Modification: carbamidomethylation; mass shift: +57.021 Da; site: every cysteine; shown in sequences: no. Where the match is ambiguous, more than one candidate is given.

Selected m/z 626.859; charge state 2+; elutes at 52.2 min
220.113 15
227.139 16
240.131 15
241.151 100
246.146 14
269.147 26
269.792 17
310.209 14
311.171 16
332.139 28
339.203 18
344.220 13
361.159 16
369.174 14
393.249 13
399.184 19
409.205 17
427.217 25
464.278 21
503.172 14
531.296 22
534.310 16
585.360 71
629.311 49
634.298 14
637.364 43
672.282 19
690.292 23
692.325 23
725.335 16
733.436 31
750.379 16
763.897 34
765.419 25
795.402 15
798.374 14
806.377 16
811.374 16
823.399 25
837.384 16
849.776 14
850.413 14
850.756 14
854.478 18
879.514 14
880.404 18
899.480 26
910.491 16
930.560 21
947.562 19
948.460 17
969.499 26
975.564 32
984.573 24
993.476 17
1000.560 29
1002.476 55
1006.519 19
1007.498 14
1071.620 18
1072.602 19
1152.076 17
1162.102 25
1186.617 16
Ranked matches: not identified
Neutral mass: 1251.703 Da

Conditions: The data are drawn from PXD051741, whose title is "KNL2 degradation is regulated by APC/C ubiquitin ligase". Organism of origin: Arabidopsis thaliana. Sample details: extract: IgG bead affinity purification, in-gel tryptic digest. The protease used was trypsin. Instrument for these spectra: maXis.